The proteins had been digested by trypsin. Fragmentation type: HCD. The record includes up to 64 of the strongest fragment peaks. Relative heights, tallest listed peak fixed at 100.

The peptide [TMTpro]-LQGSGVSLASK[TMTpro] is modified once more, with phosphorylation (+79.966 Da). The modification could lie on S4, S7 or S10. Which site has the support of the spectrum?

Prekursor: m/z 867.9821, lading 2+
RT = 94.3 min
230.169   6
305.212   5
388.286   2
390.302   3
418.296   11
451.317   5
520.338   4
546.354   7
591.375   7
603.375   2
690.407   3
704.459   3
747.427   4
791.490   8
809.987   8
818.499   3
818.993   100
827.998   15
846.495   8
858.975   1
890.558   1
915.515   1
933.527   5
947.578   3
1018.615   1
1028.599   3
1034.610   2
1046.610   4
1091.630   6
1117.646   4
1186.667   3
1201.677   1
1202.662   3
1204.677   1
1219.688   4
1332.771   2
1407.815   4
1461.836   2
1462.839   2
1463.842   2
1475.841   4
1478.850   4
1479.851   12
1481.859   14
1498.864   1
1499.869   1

So it is S10: [TMTpro]-LQGSGVSLAS[Phospho]K[TMTpro]. Checked against b7 at 933.527, b8 at 1046.610 and b9 at 1117.646: S10 fits, no fit for S7. On the basis of b6 at 846.495, b7 at 933.527 and b8 at 1046.610, the site that fits is S10, not S4.

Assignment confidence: 0.99
Annotation: 305.212 [whole tag]; 390.302 [a1]; 418.296 [b1]; 451.317 [y1]; 520.338 [y2-H3PO4]; 546.354 [b2]; 591.375 [y3-H3PO4]; 603.375 [b3]; 690.407 [b4]; 704.459 [y4-H3PO4]; 747.427 [b5]; 791.490 [y5-H3PO4]; 818.499 [a6]; 818.993 [p-H3PO4++]; 846.495 [b6]; 858.975 [p-H2O++]; 890.558 [y6-H3PO4]; 915.515 [b7-H2O]; 933.527 [b7]; 947.578 [y7-H3PO4]; 1018.615 [a8]; 1028.599 [b8-H2O]; 1034.610 [y8-H3PO4]; 1046.610 [b8]; 1091.630 [y9-H3PO4]; 1117.646 [b9]; 1186.667 [b10-H3PO4]; 1219.688 [y10-H3PO4]